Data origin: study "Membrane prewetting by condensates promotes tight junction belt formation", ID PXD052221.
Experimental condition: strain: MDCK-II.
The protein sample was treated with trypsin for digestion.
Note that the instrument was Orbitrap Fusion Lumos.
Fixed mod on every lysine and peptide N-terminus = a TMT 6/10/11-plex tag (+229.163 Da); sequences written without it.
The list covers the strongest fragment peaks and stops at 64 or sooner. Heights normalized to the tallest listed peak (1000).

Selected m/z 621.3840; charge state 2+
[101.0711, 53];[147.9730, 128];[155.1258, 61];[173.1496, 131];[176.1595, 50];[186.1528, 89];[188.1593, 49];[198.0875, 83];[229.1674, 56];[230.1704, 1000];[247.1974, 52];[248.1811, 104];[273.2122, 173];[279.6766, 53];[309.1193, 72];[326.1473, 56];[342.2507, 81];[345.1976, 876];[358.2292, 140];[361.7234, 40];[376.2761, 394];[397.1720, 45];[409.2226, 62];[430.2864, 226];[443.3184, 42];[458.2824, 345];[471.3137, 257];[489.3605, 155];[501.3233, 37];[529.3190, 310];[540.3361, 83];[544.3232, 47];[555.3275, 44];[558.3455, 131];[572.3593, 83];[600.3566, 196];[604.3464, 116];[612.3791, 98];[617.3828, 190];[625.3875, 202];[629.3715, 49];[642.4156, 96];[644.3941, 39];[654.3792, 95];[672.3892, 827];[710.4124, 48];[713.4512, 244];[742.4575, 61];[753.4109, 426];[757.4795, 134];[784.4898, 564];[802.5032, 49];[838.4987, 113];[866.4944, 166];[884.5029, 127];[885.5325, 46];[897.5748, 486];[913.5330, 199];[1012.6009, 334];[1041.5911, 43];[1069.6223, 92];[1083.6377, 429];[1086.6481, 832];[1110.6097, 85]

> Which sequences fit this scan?
DIAAH(ox)IK
P(correct): 90%

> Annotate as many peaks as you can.
376.28  y1
489.36  y2
642.42  y3
713.45  y4
784.49  y5
897.57  y6
345.20  b1
458.28  b2
529.32  b3
600.36  b4
753.41  b5
866.49  b6
625.39  y3-NH3
430.29  a2
501.32  a3
572.36  a4
838.50  a6
612.38  p-H2O 2+
409.22  internal IAAH(ox)
230.17  whole tag